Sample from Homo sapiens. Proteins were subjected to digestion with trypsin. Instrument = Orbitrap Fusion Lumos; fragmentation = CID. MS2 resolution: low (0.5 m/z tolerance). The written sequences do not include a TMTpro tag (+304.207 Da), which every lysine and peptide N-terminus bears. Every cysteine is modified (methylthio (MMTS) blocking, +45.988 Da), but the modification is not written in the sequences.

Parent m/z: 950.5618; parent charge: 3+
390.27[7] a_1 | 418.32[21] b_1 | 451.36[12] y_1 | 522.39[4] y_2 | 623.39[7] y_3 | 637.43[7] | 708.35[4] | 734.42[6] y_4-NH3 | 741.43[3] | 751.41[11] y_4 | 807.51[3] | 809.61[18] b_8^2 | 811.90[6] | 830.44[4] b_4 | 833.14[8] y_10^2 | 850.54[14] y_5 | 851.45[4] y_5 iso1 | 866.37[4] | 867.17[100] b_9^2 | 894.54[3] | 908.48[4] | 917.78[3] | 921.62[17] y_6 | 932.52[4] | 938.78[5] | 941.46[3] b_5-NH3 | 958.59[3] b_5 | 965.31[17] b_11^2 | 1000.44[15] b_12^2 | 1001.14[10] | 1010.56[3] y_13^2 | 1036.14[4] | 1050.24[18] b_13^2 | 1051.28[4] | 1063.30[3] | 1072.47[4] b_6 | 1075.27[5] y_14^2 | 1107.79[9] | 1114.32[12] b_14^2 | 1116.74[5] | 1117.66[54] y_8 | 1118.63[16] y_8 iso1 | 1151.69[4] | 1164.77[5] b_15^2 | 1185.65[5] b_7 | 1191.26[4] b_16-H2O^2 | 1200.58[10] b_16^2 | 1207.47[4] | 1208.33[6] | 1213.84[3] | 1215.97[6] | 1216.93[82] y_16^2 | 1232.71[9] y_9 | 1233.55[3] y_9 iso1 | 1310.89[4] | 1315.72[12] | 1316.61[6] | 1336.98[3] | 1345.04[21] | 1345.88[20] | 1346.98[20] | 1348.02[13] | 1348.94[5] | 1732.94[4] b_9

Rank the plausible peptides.
LPWEQNLKDPVAVQTAK 99%

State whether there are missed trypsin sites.
Uncut after K8; total 1.